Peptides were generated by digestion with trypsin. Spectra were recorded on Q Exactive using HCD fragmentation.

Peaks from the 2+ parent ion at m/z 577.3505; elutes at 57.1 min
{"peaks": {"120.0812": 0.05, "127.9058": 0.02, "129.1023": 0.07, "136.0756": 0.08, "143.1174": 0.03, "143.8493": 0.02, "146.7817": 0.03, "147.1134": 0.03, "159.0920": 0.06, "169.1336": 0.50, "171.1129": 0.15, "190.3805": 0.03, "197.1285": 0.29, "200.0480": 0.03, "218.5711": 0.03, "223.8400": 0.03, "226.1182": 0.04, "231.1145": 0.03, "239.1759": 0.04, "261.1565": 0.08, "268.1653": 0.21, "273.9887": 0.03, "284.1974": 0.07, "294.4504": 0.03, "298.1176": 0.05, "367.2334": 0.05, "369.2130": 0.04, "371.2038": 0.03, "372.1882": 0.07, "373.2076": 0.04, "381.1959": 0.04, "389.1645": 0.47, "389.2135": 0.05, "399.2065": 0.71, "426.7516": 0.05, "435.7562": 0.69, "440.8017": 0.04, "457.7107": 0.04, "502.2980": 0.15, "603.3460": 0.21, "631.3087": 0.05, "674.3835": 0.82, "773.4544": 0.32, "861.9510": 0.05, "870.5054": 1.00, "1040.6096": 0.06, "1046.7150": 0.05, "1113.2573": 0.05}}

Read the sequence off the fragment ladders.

The precursor, m/z 577.3505 with charge state 2+, has neutral mass 1152.686 Da.

y ions in order from the C-terminus, measured from water plus a proton (19.018):
y1 147.1134: +128.0956 = K
y2 261.1565: +114.0431 = N
y3 389.2135: +128.0570 = Q
y4 502.2980: +113.0845 = L/I
y5 603.3460: +101.0480 = T
y6 674.3835: +71.0375 = A
y7 773.4544: +99.0709 = V
y8 870.5054: +97.0510 = P
y10 1040.6096: +170.1042 = a gap that fits A + V, or G + L/I (order open)
Difference between MH+ and the last y ion: 113.08 = L/I

b ladder as read from the N-terminus, with a proton (1.007) as the base:
b2 171.1129: +170.1056 = a gap that fits A + V, or G + L/I (order open)
b3 284.1974: +113.0845 = L/I

b 171.1129 plus y 1040.6096 differs from the neutral mass plus two protons by 57.02 = G

For the matched peptide, LGLPVATLQNK, the calculated mass is 1152.687 Da. Telling L from I takes more than these masses.

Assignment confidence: confident
Assigned peaks:
ion	m/z
y1	147.1134
y2	261.1565
y3	389.2135
y4	502.2980
y5	603.3460
y6	674.3835
y7	773.4544
y8	870.5054
y8(2+)	435.7562
y10	1040.6096
b2	171.1129
b3	284.1974
y1-H2O	129.1023
y3-H2O	371.2038
y3-NH3	372.1882
y8-H2O(2+)	426.7516
a2	143.1174
internal PV-CO	169.1336
internal PV	197.1285
internal GLP	268.1653
internal GLPV	367.2334
internal PVAT	369.2130